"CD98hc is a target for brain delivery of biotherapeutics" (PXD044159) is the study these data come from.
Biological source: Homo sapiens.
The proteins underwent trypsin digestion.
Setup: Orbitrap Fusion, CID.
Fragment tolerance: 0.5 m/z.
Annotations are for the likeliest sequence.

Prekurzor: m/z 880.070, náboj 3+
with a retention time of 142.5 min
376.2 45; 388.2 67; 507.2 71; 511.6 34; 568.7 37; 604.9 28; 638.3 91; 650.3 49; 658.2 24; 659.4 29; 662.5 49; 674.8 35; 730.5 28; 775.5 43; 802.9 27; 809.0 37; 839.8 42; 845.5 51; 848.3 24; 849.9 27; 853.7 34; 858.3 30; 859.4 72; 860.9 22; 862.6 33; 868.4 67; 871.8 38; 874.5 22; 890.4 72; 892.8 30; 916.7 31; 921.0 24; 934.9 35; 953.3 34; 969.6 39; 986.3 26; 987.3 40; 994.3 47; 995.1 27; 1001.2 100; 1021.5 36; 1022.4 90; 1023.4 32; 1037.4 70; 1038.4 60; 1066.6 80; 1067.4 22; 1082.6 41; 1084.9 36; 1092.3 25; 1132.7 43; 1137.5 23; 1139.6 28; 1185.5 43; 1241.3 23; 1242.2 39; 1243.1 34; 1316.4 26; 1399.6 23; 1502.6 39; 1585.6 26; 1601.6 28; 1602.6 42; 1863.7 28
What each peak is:
  376.2 y1
  388.2 y4^2
  507.2 y2
  568.7 y7^2
  638.3 y3
  775.5 y4
  809.0 y11^2
  890.4 y5
  1001.2 b15^2
  1022.4 b7
  1023.4 b7 M+1
  1037.4 y6
  1066.6 b16^2
  1185.5 b8
  1316.4 b9
  1502.6 b11
  1601.6 b12
  1863.7 b14
Proposed sequence: [TMT6plex]-NQC[Carbamidomethyl]FGGEYMGEVFDHMMK[TMT6plex]
How sure: secure, 99%
Modifications: a TMT 6/10/11-plex tag on the N-terminus, carbamidomethylation on C3 and a TMT 6/10/11-plex tag on K18
Monoisotopic mass: 2637.1890 Da
Matched intensity: 38%